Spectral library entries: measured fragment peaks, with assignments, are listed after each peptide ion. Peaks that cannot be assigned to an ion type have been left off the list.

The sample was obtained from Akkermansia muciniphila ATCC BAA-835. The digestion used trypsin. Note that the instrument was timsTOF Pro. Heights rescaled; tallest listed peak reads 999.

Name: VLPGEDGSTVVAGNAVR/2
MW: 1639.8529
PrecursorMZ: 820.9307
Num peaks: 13
399.150 26 internal PGED
456.168 17 internal PGEDG
496.277 12 b5
516.287 40 y5
587.320 48 y6
686.392 37 y7
755.349 10 b8
771.398 14 y16++
785.449 14 y8
838.390 14 b9-H2O
886.506 41 y9
1410.679 52 y15-H2O
1428.700 999 y15
ID confidence: confident

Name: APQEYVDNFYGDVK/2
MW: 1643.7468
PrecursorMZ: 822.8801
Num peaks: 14
297.155 12 b3
418.228 16 y4
426.199 28 b4
561.261 19 a5
581.297 21 y5
589.262 45 b5
688.330 30 b6
730.324 15 y12-NH3++
813.869 25 p-H2O++
842.395 29 y7
957.422 46 y8
1056.486 26 y9
1573.711 92 y13
1644.749 999 p
ID confidence: confident

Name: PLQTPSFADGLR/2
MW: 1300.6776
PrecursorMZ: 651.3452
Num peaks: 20
211.145 17 b2
321.191 16 b3-H2O
339.202 113 b3
345.225 105 y3
412.256 38 a4
422.240 42 b4-H2O
440.249 193 b4
531.287 21 y5
546.278 37 y10++
593.814 26 y11-H2O++
602.820 22 y11++
642.335 191 p-H2O++
678.357 36 y6
765.392 35 y7
862.440 397 y8
963.484 135 y9
1073.541 34 y10-H2O
1091.544 43 y10
1092.548 52 y10 13C
1301.681 999 p
ID confidence: confident